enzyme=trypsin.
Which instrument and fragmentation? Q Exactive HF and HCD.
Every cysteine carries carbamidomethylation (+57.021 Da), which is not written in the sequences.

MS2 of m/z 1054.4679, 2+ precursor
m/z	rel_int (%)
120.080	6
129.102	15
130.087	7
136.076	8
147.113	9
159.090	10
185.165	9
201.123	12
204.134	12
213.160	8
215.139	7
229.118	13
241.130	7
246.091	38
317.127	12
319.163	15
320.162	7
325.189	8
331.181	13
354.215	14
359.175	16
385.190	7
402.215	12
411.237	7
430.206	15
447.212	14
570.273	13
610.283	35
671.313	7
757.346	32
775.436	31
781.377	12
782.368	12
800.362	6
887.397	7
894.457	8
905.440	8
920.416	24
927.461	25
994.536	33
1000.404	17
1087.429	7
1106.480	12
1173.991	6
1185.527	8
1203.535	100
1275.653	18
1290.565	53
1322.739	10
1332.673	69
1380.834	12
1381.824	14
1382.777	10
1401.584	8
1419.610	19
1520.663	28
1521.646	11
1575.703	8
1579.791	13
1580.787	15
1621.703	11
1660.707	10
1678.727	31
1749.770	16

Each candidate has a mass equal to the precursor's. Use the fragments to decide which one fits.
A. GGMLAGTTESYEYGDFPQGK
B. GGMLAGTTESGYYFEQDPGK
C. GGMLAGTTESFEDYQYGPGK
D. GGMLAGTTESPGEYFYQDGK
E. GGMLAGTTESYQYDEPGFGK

Answer D: GGMLAGTTESPGEYFYQDGK.

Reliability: 99%
Explained peaks:
mz,ion
147.11,y1
204.13,y2
319.16,y3
610.28,y5
757.35,y6
920.42,y7
1106.48,y9
1203.54,y10
1290.57,y11
1419.61,y12
1520.66,y13
1621.70,y14
1678.73,y15
1749.77,y16
246.09,b3
359.18,b4
129.10,y1-H2O
130.09,y1-NH3
1185.53,y10-H2O
1660.71,y15-H2O
570.27,b7-H2O
671.31,b8-H2O
800.36,b9-H2O
887.40,b10-H2O
331.18,a4
120.08,imm(F)
136.08,imm(Y)